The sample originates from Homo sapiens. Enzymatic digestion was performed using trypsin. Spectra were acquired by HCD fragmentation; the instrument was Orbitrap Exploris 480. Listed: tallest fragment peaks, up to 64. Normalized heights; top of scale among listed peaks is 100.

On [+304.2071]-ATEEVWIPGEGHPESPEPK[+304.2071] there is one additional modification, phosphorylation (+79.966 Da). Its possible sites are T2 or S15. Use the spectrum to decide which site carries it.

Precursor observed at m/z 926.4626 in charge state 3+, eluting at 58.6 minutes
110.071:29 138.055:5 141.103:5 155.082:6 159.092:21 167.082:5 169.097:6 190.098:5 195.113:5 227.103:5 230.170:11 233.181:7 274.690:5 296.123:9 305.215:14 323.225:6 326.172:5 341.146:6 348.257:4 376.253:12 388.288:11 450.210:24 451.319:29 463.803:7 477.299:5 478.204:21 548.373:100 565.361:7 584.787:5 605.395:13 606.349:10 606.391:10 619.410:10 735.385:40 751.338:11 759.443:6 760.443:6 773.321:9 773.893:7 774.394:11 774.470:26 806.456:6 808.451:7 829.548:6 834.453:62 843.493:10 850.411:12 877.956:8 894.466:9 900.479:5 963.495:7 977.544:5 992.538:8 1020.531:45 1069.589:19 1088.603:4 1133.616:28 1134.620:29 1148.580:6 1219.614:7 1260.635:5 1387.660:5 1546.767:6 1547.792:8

b4 at 735.385, b5 at 834.453 and b6 at 1020.531 can be explained by S15 but not by T2. The residue carrying it is S15: [+304.2071]-ATEEVWIPGEGHPES[+79.9663]PEPK[+304.2071].

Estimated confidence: high, 99%
Assignments:
- imm H, 110.07
- int. PG, 155.08
- imm W, 159.09
- int. PE, 227.10
- y2(2+), 274.69
- cleaved tag, 305.22
- int. PGEG, 341.15
- a1, 348.26
- b1, 376.25
- y1, 451.32
- b2, 477.30
- int. PGEGH, 478.20
- y2, 548.37
- b4, 735.39
- y12-H3PO4(2+), 773.89
- y12-H3PO4(2+) 13C, 774.39
- y4, 774.47
- a5, 806.46
- b5, 834.45
- y5-H3PO4, 843.49
- a6, 992.54
- b6, 1020.53
- y7-H3PO4, 1069.59
- b7, 1133.62
- b7 13C, 1134.62